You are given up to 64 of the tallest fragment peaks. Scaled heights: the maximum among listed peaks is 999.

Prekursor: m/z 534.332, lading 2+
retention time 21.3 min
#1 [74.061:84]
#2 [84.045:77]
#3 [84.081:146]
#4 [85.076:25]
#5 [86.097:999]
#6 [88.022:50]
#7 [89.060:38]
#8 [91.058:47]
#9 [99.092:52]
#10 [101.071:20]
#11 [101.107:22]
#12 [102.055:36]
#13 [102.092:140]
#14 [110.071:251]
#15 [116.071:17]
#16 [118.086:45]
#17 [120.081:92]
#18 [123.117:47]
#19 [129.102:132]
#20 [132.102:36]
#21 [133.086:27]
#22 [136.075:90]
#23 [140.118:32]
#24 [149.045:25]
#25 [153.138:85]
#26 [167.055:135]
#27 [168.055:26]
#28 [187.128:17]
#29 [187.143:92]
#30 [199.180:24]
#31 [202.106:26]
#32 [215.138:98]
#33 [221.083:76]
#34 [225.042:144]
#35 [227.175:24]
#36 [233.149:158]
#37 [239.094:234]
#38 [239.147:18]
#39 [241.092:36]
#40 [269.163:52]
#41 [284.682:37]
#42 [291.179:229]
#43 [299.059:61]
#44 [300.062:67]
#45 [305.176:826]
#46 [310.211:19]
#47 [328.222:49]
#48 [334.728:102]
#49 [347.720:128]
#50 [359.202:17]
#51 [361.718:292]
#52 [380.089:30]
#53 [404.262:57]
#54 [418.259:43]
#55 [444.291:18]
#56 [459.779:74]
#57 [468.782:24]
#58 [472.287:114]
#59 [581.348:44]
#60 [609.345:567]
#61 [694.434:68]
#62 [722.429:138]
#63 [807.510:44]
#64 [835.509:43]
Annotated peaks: 132.10 y1 +L; 233.15 y2 +T; 359.20 b3 +TRT; 472.29 b4 +L; 609.35 b5 +H; 305.18 b5(2+); 722.43 b6 +L; 361.72 b6(2+); 835.51 b7 +L; 418.26 b7(2+); 468.78 b8(2+) +T; 215.14 y2-H2O; 328.22 y3-H2O; 459.78 b8-H2O(2+); 74.06 a1; 444.29 a4; 581.35 a5; 694.43 a6; 199.18 int(LL-CO); 227.18 int(LL); 86.10 immonium L/I; 110.07 immonium H
Putative peptide: TRTLHLLTL
Match confidence: 0.98
Chemical formula: C48H86N14O13 | Theoretical neutral mass: 1066.6499 Da | Backbone bonds with an ion: 6 of 8 | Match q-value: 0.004 | Protein match: Fasciculation and elongation protein zeta-2 (FEZ2, Q9UHY8) | Residues: 111-119 | Residues the ladder does not order: T1-T3

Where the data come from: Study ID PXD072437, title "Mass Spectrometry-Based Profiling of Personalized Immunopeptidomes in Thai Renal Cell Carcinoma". Organism of origin: Homo sapiens. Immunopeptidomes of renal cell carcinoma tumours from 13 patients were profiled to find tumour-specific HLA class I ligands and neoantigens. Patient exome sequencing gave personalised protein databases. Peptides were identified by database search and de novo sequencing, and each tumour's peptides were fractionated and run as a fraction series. The sample: material: kidney tumour tissue; clinical group: renal cell carcinoma; extract: HLA class I immunopeptides (W6/32 immunoprecipitation); fraction: 7. Take into account that no protease digestion was applied to these peptides. Instrument = Q Exactive HF.